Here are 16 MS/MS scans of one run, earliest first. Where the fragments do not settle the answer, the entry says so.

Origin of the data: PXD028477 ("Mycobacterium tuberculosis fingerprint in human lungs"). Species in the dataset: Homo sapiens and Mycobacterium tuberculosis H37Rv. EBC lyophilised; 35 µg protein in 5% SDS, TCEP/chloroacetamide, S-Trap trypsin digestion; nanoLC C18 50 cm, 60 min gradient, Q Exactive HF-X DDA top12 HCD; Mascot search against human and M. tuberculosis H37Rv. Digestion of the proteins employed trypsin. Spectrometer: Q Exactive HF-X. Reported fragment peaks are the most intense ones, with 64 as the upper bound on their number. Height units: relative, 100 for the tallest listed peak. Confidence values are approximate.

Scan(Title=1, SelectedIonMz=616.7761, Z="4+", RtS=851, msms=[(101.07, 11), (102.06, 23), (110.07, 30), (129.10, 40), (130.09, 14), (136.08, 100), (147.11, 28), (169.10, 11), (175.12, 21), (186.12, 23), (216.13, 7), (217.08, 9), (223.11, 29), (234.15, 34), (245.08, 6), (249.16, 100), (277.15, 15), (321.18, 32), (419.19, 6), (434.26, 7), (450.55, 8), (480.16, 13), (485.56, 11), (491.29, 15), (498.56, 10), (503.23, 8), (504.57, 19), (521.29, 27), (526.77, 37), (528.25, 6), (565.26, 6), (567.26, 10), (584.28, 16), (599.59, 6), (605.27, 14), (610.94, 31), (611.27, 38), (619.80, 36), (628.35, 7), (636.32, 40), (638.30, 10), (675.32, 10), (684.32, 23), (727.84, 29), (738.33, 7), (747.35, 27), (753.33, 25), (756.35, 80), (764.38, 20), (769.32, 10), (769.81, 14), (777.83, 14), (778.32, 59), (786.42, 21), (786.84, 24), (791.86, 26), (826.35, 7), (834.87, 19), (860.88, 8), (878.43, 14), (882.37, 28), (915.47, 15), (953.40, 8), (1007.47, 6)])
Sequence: SYK[Carbamidomethyl]MADEAGSEADHEGTHSTKR
ID confidence: 0.65
Alternative assignments: [Carbamidomethyl]-SYKMADEAGSEADHEGTHSTKR (confidence 0.05)
Assigned peaks (best match): 175.12 y1 | 491.29 y4 | 628.35 y5 | 786.42 y7 | 915.47 y8 | 526.77 y9++ | 584.28 y10++ | 619.80 y11++ | 684.32 y12++ | 727.84 y13++ | 485.56 y13+++ | 756.35 y14++ | 504.57 y14+++ | 791.86 y15++ | 528.25 y15+++ | 567.26 b4 | 638.30 b5 | 753.33 b6 | 882.37 b7 | 953.40 b8 | 675.32 y12-H2O++ | 747.35 y14-H2O++ | 419.19 b3-NH3 | 223.11 a2 | 217.08 int(SE) | 245.08 int(DE) | 503.23 int(K[Carbamidomethyl]MAD) | 102.06 immonium E | 110.07 immonium H | 136.08 immonium Y

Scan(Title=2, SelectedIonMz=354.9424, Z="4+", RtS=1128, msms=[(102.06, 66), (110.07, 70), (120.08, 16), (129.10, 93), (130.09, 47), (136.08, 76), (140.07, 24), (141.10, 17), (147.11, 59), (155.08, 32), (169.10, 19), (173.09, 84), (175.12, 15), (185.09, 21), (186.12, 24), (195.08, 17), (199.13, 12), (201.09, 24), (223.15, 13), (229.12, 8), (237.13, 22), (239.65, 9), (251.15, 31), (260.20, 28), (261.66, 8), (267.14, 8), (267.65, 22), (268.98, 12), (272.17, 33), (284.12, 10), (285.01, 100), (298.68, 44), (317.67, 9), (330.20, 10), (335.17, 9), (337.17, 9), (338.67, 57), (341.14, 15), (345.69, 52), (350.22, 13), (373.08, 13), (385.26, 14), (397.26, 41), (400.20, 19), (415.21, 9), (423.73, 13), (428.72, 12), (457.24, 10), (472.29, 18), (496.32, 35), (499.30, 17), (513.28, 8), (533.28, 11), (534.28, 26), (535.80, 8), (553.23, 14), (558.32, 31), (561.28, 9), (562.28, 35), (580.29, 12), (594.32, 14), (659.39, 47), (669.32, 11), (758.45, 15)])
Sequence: AETGDK[Carbamidomethyl]VYVHLK
ID confidence: 0.90
Modifications: carbamidomethylation on K6; Explained intensity: 50%; Cleavages seen: 9 of 11
Assigned peaks: 147.11 y1 | 260.20 y2 | 397.26 y3 | 199.13 y3++ | 496.32 y4 | 659.39 y5 | 330.20 y5++ | 758.45 y6 | 472.29 y7++ | 558.32 y9++ | 201.09 b2 | 129.10 y1-H2O | 130.09 y1-NH3 | 284.12 b3-H2O | 341.14 b4-H2O | 173.09 a2 | 350.22 int(VHL) | 400.20 int(YVH) | 457.24 int(GDK[Carbamidomethyl]V) | 513.28 int(YVHL) | 102.06 immonium E | 110.07 immonium H | 136.08 immonium Y

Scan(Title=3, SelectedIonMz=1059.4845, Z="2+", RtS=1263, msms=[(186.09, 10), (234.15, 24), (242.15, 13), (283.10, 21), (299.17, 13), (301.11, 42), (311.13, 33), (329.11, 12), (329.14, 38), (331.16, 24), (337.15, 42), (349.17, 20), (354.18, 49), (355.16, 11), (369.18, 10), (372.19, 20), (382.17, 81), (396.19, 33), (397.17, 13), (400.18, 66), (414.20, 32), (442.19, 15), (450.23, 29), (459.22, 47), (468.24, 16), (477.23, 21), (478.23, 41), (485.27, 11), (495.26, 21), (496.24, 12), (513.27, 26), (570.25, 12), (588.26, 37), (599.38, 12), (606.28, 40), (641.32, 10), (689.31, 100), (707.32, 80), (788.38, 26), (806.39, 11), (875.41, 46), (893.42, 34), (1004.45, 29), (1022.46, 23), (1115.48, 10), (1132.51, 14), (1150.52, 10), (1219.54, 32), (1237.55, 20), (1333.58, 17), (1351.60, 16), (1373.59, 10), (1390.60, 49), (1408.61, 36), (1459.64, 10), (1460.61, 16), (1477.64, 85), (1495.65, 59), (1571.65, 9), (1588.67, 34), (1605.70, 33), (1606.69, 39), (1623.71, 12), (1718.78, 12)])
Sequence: unidentified

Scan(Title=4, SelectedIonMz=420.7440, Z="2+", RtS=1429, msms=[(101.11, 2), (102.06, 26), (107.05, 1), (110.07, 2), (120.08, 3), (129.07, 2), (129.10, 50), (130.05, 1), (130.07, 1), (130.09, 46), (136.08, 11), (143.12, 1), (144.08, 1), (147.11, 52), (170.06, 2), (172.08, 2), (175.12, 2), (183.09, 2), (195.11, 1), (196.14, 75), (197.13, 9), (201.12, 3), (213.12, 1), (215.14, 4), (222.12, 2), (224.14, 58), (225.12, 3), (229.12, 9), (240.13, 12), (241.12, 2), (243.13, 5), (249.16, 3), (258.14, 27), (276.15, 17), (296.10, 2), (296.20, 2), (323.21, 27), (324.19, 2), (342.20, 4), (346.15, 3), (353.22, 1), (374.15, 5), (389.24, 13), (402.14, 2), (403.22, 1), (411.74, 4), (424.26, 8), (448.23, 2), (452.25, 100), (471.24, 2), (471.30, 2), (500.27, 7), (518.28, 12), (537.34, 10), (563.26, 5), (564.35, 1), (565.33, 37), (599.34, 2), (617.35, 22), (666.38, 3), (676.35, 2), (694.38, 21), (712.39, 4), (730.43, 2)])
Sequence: none found

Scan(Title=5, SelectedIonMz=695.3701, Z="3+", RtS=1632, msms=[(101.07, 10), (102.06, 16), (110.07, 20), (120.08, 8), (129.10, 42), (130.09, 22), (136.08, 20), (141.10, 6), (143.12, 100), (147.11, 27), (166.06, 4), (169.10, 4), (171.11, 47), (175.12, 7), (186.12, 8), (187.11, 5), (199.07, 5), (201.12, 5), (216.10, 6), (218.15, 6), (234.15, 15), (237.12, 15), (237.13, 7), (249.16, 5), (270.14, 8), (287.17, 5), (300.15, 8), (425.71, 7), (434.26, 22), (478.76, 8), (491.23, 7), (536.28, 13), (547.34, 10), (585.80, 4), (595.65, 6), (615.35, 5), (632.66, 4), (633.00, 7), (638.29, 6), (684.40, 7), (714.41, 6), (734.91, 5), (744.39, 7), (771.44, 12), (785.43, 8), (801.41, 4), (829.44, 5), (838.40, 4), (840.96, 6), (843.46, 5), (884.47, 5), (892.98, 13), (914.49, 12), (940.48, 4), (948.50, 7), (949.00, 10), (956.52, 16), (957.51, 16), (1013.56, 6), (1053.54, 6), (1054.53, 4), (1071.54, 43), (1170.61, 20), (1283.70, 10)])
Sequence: GLESQTK[Carboxymethyl]LVNGQSHISLSK
ID confidence: 0.60
Assigned peaks: 147.11 y1 | 234.15 y2 | 434.26 y4 | 547.34 y5 | 684.40 y6 | 771.44 y7 | 956.52 y9 | 478.76 y9++ | 734.91 y13++ | 785.43 y14++ | 892.98 y16++ | 595.65 y16+++ | 957.51 y17++ | 171.11 b2 | 300.15 b3 | 129.10 y1-H2O | 130.09 y1-NH3 | 1053.54 y10-NH3 | 840.96 y15-NH3++ | 884.47 y16-NH3++ | 948.50 y17-H2O++ | 949.00 y17-NH3++ | 143.12 a2 | 201.12 int(IS) | 216.10 int(SQ) | 101.07 immonium Q | 102.06 immonium E | 110.07 immonium H

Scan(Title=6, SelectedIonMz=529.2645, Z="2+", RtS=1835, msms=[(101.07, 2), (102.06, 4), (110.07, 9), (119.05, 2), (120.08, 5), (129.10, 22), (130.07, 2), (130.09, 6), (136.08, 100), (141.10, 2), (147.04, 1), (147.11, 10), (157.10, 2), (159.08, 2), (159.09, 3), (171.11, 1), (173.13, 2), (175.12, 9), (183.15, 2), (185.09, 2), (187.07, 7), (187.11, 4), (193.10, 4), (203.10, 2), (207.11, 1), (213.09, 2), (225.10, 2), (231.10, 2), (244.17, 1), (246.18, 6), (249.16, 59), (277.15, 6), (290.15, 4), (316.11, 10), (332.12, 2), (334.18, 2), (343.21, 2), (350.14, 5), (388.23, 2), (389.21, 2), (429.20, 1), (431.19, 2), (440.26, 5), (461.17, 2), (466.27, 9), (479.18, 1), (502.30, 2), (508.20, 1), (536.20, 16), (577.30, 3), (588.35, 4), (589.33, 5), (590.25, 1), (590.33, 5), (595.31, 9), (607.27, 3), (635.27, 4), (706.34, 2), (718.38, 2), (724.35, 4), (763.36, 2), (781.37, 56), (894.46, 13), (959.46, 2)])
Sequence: YLGEE[Carbamidomethyl]YVK
ID confidence: 0.40
Assigned peaks: 147.11 y1 | 246.18 y2 | 595.31 y4 | 724.35 y5 | 781.37 y6 | 894.46 y7 | 277.15 b2 | 334.18 b3 | 129.10 y1-H2O | 130.09 y1-NH3 | 577.30 y4-H2O | 706.34 y5-H2O | 763.36 y6-H2O | 249.16 a2 | 159.08 int(GE-CO) | 171.11 int(LG) | 187.07 int(GE) | 316.11 int(EE[Carbamidomethyl]) | 332.12 int(E[Carbamidomethyl]Y-H2O) | 350.14 int(E[Carbamidomethyl]Y) | 461.17 int(EE[Carbamidomethyl]Y-H2O) | 479.18 int(EE[Carbamidomethyl]Y) | 536.20 int(GEE[Carbamidomethyl]Y) | 102.06 immonium E | 136.08 immonium Y

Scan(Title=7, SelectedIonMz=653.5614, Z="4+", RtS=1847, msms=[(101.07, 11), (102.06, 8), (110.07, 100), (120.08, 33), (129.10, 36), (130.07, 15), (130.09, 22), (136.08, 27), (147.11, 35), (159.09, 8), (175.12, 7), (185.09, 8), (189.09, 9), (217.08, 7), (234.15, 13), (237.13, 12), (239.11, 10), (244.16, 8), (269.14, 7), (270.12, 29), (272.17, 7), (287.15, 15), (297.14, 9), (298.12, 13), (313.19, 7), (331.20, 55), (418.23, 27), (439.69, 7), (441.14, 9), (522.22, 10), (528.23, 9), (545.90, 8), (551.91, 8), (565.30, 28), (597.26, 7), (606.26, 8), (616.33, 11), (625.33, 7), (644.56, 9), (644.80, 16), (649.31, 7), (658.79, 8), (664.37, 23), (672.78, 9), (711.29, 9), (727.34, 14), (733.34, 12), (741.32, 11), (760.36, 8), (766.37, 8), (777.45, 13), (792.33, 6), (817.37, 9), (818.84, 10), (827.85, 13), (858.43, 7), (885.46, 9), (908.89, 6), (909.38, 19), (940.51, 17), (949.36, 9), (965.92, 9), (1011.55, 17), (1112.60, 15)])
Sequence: QWVSEEHEEAHHTAYLVFSPSK
ID confidence: 0.99
Modifications: none; Explained intensity: 74%; Cleavages seen: 14 of 21
Assigned peaks: 147.11 y1 | 234.15 y2 | 331.20 y3 | 418.23 y4 | 565.30 y5 | 664.37 y6 | 777.45 y7 | 940.51 y8 | 1011.55 y9 | 1112.60 y10 | 625.33 y11++ | 858.43 y15++ | 733.34 y19+++ | 766.37 y20+++ | 129.10 y1-H2O | 130.09 y1-NH3 | 313.19 y3-H2O | 616.33 y11-H2O++ | 297.14 b2-H2O | 298.12 b2-NH3 | 741.32 b6-H2O | 439.69 b7-H2O++ | 672.78 b11-H2O++ | 792.33 b13-NH3++ | 827.85 b14-NH3++ | 908.89 b15-H2O++ | 909.38 b15-NH3++ | 965.92 b16-NH3++ | 101.07 a1 | 287.15 a2 | 649.31 precursor-NH3++++ | 185.09 int(SP) | 189.09 int(SE-CO) | 217.08 int(SE) | 239.11 int(HT) | 102.06 immonium E | 110.07 immonium H | 120.08 immonium F | 136.08 immonium Y | 159.09 immonium W

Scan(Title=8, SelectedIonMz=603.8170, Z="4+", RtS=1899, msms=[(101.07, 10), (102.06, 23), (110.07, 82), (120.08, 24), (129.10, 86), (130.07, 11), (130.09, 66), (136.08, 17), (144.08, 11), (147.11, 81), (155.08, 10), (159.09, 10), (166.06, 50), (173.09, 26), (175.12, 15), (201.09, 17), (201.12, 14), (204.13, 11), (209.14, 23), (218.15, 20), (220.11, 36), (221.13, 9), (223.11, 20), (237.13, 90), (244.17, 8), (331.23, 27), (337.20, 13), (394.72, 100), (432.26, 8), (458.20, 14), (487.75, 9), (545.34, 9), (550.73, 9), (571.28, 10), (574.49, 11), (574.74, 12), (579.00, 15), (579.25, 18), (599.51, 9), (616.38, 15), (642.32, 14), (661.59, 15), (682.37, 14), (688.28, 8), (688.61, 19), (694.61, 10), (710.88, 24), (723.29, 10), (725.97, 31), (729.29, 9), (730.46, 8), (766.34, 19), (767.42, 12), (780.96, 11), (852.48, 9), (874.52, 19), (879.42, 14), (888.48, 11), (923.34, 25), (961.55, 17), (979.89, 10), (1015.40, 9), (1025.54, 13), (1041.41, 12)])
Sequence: AEEEHLGILGPQLHADVGDK[Carbamidomethyl]VK
ID confidence: 0.30
Assigned peaks: 147.11 y1 | 888.48 y8 | 1025.54 y9 | 682.37 y12++ | 710.88 y13++ | 767.42 y14++ | 852.48 y16++ | 201.09 b2 | 766.34 b7 | 879.42 b8 | 129.10 y1-H2O | 130.09 y1-NH3 | 487.75 b9-H2O++ | 173.09 a2 | 101.07 immonium Q | 102.06 immonium E | 110.07 immonium H

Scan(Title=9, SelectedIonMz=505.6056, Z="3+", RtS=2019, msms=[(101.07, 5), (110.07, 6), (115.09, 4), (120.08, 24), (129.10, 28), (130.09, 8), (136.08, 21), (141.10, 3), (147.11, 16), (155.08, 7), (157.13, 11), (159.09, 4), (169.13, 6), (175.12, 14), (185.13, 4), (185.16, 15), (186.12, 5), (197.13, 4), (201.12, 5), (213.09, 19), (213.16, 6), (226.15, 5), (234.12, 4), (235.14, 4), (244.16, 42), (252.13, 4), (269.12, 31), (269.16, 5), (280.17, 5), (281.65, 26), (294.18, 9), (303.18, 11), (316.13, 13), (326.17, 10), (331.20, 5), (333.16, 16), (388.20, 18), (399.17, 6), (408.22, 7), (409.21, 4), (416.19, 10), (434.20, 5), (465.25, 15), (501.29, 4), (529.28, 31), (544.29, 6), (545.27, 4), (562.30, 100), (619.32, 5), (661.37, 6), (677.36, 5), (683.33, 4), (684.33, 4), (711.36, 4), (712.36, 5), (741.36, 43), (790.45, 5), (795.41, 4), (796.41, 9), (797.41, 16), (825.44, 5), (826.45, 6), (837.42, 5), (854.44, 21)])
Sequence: M[Oxidation]K[Carbamidomethyl]PVPDLVPGNFK
ID confidence: 0.65
Alternative assignments: [Carbamidomethyl]-M[Oxidation]KPVPDLVPGNFK (confidence 0.10)
Assigned peaks (best match): 147.11 y1 | 294.18 y2 | 408.22 y3 | 465.25 y4 | 562.30 y5 | 281.65 y5++ | 661.37 y6 | 333.16 b2 | 529.28 b4 | 741.36 b6 | 854.44 b7 | 129.10 y1-H2O | 130.09 y1-NH3 | 545.27 y5-NH3 | 269.16 b2-CH4SO | 316.13 b2-NH3 | 677.36 b6-CH4SO | 790.45 b7-CH4SO | 837.42 b7-NH3 | 501.29 a4 | 826.45 a7 | 155.08 int(PG) | 169.13 int(PV-CO) | 185.16 int(LV-CO) | 197.13 int(PV) | 213.09 int(PD) | 213.16 int(LV) | 269.12 int(PGN) | 326.17 int(PDL) | 409.21 int(PVPD) | 416.19 int(PGNF) | 120.08 immonium F

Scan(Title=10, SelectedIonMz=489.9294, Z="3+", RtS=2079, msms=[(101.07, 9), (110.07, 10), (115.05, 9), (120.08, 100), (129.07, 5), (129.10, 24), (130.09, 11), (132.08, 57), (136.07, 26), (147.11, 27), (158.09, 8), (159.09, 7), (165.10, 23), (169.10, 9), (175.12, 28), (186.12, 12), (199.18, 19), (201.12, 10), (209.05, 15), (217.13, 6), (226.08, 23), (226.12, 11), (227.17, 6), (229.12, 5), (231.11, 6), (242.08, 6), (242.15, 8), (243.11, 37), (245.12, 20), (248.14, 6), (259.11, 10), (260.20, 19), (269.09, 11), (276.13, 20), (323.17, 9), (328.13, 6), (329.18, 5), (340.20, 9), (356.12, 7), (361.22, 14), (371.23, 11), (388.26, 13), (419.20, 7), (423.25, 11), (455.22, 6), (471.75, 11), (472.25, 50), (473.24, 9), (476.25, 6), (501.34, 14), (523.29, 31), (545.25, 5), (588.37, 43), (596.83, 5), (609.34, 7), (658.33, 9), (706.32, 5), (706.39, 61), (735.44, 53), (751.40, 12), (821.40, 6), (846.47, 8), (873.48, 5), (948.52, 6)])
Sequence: FQFPGK[Carbamidomethyl]PGIYTR
ID confidence: 0.75
Assigned peaks: 175.12 y1 | 609.34 y5 | 706.39 y6 | 948.52 y8 | 523.29 y9++ | 596.83 y10++ | 276.13 b2 | 158.09 y1-NH3 | 259.11 b2-NH3 | 248.14 a2 | 340.20 int(PGK[Carbamidomethyl]) | 101.07 immonium Q | 120.08 immonium F | 136.07 immonium Y

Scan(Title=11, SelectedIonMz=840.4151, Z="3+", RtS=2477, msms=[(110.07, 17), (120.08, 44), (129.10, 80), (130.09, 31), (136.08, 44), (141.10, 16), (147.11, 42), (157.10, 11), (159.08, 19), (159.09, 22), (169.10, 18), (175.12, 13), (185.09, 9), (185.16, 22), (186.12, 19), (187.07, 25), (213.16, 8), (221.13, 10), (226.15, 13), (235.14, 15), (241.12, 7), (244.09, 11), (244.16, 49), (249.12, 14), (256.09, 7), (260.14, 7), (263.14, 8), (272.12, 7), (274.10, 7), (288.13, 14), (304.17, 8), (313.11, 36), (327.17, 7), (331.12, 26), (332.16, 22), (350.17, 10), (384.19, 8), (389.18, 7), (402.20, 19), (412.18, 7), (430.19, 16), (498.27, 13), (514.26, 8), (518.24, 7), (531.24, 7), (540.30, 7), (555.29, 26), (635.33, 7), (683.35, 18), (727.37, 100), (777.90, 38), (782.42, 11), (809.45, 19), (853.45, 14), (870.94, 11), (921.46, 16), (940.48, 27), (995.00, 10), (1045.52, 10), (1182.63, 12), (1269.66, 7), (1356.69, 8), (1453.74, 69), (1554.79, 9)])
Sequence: DASGVTFTWTPSSGK[Carbamidomethyl]SAVQGPPER
ID confidence: 0.75
Assigned peaks: 175.12 y1 | 304.17 y2 | 498.27 y4 | 555.29 y5 | 683.35 y6 | 782.42 y7 | 853.45 y8 | 940.48 y9 | 1182.63 y11 | 1269.66 y12 | 635.33 y12++ | 1356.69 y13 | 1453.74 y14 | 727.37 y14++ | 1554.79 y15 | 777.90 y15++ | 870.94 y16++ | 921.46 y17++ | 995.00 y18++ | 1045.52 y19++ | 187.07 b2 | 274.10 b3 | 331.12 b4 | 430.19 b5 | 531.24 b6 | 384.19 y3-NH3 | 256.09 b3-H2O | 313.11 b4-H2O | 412.18 b5-H2O | 159.08 a2 | 402.20 a5 | 129.10 int(GV-CO) | 157.10 int(GV) | 185.09 int(PS) | 221.13 int(TF-CO) | 249.12 int(TF) | 260.14 int(TW-CO) | 272.12 int(PSS) | 288.13 int(TW) | 332.16 int(TFT-H2O) | 350.17 int(TFT) | 389.18 int(TWT) | 514.26 int(PSSGK[Carbamidomethyl]) | 120.08 immonium F | 159.09 immonium W

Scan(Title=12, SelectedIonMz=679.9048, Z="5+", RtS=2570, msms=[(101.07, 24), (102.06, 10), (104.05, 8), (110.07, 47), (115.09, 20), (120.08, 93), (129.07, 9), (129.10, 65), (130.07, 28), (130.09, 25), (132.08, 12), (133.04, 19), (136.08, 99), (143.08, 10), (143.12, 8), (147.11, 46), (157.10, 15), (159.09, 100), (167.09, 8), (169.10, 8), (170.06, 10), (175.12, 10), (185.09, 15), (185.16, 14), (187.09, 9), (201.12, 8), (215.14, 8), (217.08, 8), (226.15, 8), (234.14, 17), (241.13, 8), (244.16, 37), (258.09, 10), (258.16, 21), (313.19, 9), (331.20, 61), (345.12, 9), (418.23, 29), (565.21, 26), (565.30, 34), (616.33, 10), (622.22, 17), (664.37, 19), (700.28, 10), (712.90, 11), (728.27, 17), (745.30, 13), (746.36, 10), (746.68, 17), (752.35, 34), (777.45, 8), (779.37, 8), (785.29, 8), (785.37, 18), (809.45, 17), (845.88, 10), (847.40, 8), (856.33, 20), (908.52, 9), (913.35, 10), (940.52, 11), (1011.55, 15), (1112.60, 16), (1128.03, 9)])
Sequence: SPC[Carbamidomethyl]YGYQWVSEEHEEAHH[Carbamidomethyl]TAYLVFSPSK
ID confidence: 0.15
Alternative assignments: SPC[Carbamidomethyl]YGYQWVSEEHEEAH[Carbamidomethyl]HTAYLVFSPSK (confidence 0.15); SPC[Carbamidomethyl]YGYQWVSEEH[Carbamidomethyl]EEAHHTAYLVFSPSK (confidence 0.15); SPC[Carbamidomethyl]YGYQWVSEEHEE[Carbamidomethyl]AHHTAYLVFSPSK (confidence 0.05)
Assigned peaks (best match): 147.11 y1 | 234.14 y2 | 331.20 y3 | 418.23 y4 | 565.30 y5 | 664.37 y6 | 777.45 y7 | 940.52 y8 | 1011.55 y9 | 1112.60 y10 | 1128.03 y19++ | 752.35 y19+++ | 785.37 y20+++ | 847.40 y21+++ | 185.09 b2 | 345.12 b3 | 565.21 b5 | 728.27 b6 | 856.33 b7 | 129.10 y1-H2O | 130.09 y1-NH3 | 313.19 y3-H2O | 157.10 a2 | 700.28 a6 | 217.08 int(SE) | 258.09 int(PC[Carbamidomethyl]) | 101.07 immonium Q | 102.06 immonium E | 110.07 immonium H | 120.08 immonium F | 133.04 immonium C(cam) | 136.08 immonium Y | 159.09 immonium W

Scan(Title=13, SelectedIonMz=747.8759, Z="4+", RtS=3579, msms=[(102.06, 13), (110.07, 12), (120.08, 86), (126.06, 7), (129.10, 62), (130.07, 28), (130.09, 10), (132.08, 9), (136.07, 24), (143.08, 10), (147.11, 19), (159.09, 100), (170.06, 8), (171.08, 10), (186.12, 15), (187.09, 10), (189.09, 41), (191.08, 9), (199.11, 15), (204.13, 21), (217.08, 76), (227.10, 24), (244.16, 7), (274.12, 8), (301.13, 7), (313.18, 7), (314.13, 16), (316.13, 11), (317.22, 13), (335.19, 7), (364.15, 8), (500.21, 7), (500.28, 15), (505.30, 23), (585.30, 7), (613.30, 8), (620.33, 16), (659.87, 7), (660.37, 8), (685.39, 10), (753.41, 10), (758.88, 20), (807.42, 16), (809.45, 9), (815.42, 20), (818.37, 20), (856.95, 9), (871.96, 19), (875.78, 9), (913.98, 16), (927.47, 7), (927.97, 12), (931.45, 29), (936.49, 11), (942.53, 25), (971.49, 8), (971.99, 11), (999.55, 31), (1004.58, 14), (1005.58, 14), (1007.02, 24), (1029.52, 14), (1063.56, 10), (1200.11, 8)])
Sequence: SEFPESWLWNVEDLKEPPK[Carboxymethyl]NGISTK
ID confidence: 0.35
Assigned peaks: 147.11 y1 | 335.19 y3 | 505.30 y5 | 999.55 y9 | 500.28 y9++ | 685.39 y12++ | 807.42 y14++ | 856.95 y15++ | 913.98 y16++ | 1007.02 y17++ | 1063.56 y18++ | 1200.11 y20++ | 875.78 y22+++ | 217.08 b2 | 364.15 b3 | 129.10 y1-H2O | 130.09 y1-NH3 | 620.33 y11-NH3++ | 189.09 a2 | 199.11 int(PE-CO) | 227.10 int(PE) | 274.12 int(SW) | 301.13 int(WN) | 314.13 int(PES) | 500.21 int(PESW) | 613.30 int(PESWL) | 102.06 immonium E | 120.08 immonium F | 159.09 immonium W

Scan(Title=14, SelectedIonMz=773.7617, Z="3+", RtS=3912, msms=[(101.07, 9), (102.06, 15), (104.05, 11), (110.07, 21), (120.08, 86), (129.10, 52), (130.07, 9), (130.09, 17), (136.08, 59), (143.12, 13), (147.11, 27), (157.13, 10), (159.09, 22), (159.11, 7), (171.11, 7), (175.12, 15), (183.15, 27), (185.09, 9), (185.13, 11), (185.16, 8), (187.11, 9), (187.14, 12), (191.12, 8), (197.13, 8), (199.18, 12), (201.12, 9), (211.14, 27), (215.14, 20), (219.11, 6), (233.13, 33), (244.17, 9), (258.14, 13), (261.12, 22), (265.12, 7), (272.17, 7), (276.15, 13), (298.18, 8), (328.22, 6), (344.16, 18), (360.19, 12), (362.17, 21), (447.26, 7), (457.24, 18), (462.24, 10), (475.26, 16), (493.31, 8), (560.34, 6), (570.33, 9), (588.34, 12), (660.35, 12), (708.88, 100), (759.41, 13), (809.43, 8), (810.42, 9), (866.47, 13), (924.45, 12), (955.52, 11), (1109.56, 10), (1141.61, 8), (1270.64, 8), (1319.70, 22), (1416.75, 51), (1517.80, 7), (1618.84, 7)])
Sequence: LPYTIITTPPLK[Carbamidomethyl]DFSLWEK
ID confidence: 0.75
Assigned peaks: 147.11 y1 | 276.15 y2 | 462.24 y3 | 924.45 y7 | 1109.56 y8 | 1319.70 y10 | 660.35 y10++ | 1416.75 y11 | 708.88 y11++ | 1517.80 y12 | 759.41 y12++ | 1618.84 y13 | 866.47 y14++ | 211.14 b2 | 475.26 b4 | 588.34 b5 | 129.10 y1-H2O | 130.09 y1-NH3 | 258.14 y2-H2O | 457.24 b4-H2O | 570.33 b5-H2O | 183.15 a2 | 447.26 a4 | 560.34 a5 | 187.14 int(TI-CO) | 197.13 int(TI-H2O) | 201.12 int(SL) | 215.14 int(TI) | 233.13 int(PY-CO) | 261.12 int(PY) | 265.12 int(YT) | 328.22 int(TII) | 344.16 int(PYT-H2O) | 362.17 int(PYT) | 493.31 int(PPLK[Carbamidomethyl]) | 102.06 immonium E | 120.08 immonium F | 136.08 immonium Y | 159.09 immonium W

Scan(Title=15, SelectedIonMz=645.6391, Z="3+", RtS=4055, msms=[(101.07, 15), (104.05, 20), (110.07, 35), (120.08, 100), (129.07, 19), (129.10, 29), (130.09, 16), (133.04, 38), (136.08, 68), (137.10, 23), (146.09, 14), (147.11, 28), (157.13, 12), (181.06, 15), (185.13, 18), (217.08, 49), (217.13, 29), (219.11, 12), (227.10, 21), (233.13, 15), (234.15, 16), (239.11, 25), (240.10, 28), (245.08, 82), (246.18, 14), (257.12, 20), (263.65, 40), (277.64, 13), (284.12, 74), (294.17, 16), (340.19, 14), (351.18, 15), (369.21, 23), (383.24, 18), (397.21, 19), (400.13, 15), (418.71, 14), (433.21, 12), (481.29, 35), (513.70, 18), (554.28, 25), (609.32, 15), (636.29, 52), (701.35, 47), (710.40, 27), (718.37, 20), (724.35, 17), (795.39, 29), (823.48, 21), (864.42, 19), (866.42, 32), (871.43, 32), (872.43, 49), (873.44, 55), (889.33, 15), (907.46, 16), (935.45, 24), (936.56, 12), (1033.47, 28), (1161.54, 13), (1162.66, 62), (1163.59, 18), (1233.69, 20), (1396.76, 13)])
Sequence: DEMPADLPSLAADFVESK
ID confidence: 0.90
Modifications: none; Explained intensity: 33%; Cleavages seen: 8 of 17
Assigned peaks: 147.11 y1 | 234.15 y2 | 609.32 y5 | 724.35 y6 | 795.39 y7 | 866.42 y8 | 1163.59 y11 | 245.08 b2 | 129.10 y1-H2O | 130.09 y1-NH3 | 217.08 a2 | 284.12 int(PAD) | 369.21 int(PSLA) | 397.21 int(PADL) | 433.21 int(ADFV) | 104.05 immonium M | 120.08 immonium F

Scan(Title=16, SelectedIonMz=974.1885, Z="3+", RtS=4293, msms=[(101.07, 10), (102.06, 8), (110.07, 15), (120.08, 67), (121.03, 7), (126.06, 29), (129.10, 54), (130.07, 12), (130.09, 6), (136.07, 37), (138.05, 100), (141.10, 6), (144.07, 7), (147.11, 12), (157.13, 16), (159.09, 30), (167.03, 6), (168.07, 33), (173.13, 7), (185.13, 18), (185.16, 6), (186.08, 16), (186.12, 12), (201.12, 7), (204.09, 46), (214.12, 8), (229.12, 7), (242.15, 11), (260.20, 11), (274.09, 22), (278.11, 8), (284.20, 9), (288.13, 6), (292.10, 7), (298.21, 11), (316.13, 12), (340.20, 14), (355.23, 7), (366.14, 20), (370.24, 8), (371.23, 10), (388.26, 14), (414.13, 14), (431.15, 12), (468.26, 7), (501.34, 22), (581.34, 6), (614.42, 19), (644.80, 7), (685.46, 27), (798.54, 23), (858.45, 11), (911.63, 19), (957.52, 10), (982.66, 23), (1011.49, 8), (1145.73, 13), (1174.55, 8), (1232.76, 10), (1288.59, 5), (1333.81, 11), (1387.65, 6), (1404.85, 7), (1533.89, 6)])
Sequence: WEDPGK[Carbamidomethyl]QLYNVEATSYALLALLQLK
ID confidence: 0.70
Assigned peaks: 147.11 y1 | 260.20 y2 | 388.26 y3 | 501.34 y4 | 614.42 y5 | 685.46 y6 | 798.54 y7 | 911.63 y8 | 982.66 y9 | 1145.73 y10 | 1232.76 y11 | 1333.81 y12 | 1404.85 y13 | 1533.89 y14 | 316.13 b2 | 431.15 b3 | 1011.49 b8 | 1174.55 b9 | 1288.59 b10 | 644.80 b10++ | 129.10 y1-H2O | 130.09 y1-NH3 | 370.24 y3-H2O | 371.23 y3-NH3 | 288.13 a2 | 298.21 int(ALL) | 340.20 int(PGK[Carbamidomethyl]) | 355.23 int(LLQ) | 468.26 int(PGK[Carbamidomethyl]Q) | 581.34 int(PGK[Carbamidomethyl]QL) | 101.07 immonium Q | 102.06 immonium E | 136.07 immonium Y | 159.09 immonium W